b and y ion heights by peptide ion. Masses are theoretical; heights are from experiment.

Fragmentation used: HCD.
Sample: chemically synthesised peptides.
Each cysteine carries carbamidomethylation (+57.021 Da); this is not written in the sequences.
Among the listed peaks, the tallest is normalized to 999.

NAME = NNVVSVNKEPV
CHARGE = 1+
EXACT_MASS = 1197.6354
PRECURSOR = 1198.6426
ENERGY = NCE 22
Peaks
328.16(30) = b3
427.23(30) = b4
472.28(30) = y4
586.32(130) = y5
613.33(40) = b6
685.39(30) = y6
727.37(30) = b7
772.42(80) = y7
855.47(100) = b8
984.51(999) = b9
//

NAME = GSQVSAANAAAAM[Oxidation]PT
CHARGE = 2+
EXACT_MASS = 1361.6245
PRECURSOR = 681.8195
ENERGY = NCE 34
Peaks
145.06(10) = b2
217.12(999) = y2
273.12(150) = b3
364.15(90) = y3
372.19(60) = b4
435.19(10) = y4
459.22(20) = b5
530.26(20) = b6
601.29(20) = b7
786.37(30) = b9
857.41(20) = b10
928.45(30) = b11
999.49(10) = b12
//

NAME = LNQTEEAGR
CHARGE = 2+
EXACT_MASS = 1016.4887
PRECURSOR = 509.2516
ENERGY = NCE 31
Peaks
175.12(90) = y1
228.13(360) = b2
232.14(160) = y2
303.18(260) = y3
356.19(130) = b3
395.69(80) = y7 2+
432.22(320) = y4
452.71(110) = y8 2+
457.24(30) = b4
561.26(569) = y5
662.31(999) = y6
790.37(749) = y7
904.41(240) = y8
//

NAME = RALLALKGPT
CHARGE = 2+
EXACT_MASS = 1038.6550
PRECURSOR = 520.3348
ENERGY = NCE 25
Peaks
120.07(10) = y1
217.12(410) = y2
274.14(559) = y3
383.77(30) = b7 2+
402.23(200) = y4
412.28(140) = b8 2+
454.31(50) = b4
460.81(220) = b9 2+
515.32(50) = y5
525.35(110) = b5
586.36(20) = y6
638.43(380) = b6
766.53(999) = b7
823.55(420) = b8
883.56(20) = y9
//

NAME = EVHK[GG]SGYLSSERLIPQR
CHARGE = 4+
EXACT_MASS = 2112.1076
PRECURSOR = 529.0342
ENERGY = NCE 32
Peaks
175.12(40) = y1
200.62(10) = y3 2+
229.12(10) = b2
366.18(50) = b3
391.75(30) = y6 2+
400.23(120) = y3
456.27(20) = y7 2+
499.79(140) = y8 2+
513.31(10) = y4
543.31(999) = y9 2+
583.32(10) = y14 3+
599.85(619) = y10 2+
608.32(10) = b4
626.40(20) = y5
629.01(80) = y15 3+
662.03(30) = y16 3+
681.38(120) = y11 2+
709.89(120) = y12 2+
752.37(10) = b6
753.41(150) = y13 2+
874.48(20) = y14 2+
915.43(20) = b7
//

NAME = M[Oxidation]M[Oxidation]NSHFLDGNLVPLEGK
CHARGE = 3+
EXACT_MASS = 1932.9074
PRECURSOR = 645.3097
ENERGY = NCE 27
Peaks
204.13(80) = y2
272.16(90) = y5 2+
295.08(20) = b2
317.11(50) = b5 2+
333.18(60) = y3
390.64(120) = b6 2+
446.26(30) = y4
447.19(40) = b7 2+
504.70(110) = b8 2+
533.21(60) = b9 2+
543.31(999) = y5
590.23(420) = b10 2+
633.21(50) = b5
642.38(270) = y6
646.77(240) = b11 2+
696.31(30) = b12 2+
755.47(70) = y7
780.28(30) = b6
820.43(30) = y15 2+
869.51(10) = y8
893.36(40) = b7
926.53(60) = y9
1008.39(30) = b8
1041.56(90) = y10
1065.41(30) = b9
1154.64(30) = y11
1179.46(90) = b10
1292.54(40) = b11
1391.61(20) = b12
//